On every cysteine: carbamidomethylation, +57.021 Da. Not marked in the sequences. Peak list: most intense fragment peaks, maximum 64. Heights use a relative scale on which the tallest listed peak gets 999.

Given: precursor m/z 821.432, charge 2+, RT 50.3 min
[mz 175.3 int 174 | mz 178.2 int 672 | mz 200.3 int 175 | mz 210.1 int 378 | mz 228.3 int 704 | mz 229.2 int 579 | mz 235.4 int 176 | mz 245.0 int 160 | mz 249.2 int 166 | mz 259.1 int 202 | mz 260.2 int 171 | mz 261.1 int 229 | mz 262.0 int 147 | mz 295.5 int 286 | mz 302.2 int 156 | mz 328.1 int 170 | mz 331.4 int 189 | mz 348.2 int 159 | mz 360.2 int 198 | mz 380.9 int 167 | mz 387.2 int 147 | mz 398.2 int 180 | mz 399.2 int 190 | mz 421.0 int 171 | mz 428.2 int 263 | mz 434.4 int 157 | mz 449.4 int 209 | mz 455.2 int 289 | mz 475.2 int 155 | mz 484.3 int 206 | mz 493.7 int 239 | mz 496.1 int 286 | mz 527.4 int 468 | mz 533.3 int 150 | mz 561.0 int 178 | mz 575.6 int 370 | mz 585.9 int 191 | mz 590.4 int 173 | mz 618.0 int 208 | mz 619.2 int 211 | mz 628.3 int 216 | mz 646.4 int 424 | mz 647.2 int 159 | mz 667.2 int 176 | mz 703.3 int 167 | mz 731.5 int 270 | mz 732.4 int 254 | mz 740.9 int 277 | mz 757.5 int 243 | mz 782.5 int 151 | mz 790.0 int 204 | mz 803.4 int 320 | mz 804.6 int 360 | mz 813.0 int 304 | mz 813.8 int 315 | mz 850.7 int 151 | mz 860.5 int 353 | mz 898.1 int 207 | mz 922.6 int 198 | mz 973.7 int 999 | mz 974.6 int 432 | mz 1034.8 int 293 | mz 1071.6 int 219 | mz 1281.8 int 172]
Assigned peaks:
175.3 → y1 +R
646.4 → y5
860.5 → y7 +VD
228.3 → b2 +VQ
455.2 → b4 +VQ
667.2 → b6 +VI
782.5 → b7 +D
628.3 → y5-H2O
1071.6 → y9-NH3
210.1 → b2-H2O
200.3 → a2
647.2 → y5 isotope
Likeliest peptide: VQVQVIDVDEGRER, 0.90
Calculated monoisotopic mass: 1640.8482 Da
Intensity explained: 21%
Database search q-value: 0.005
Protein match: Small ribosomal subunit protein bS1 (DR_1983, Q9RSY6)
Protein positions: 347-360
Observed mass: 1640.849 Da
Stretches of unproven order: V1-Q2, V3-Q4, V5-I6, V8-D9, E10-E13

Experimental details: Cleavage enzyme: trypsin. The experiment used HCD for fragmentation. Fragments were measured at unit resolution, so match them within 0.5 m/z.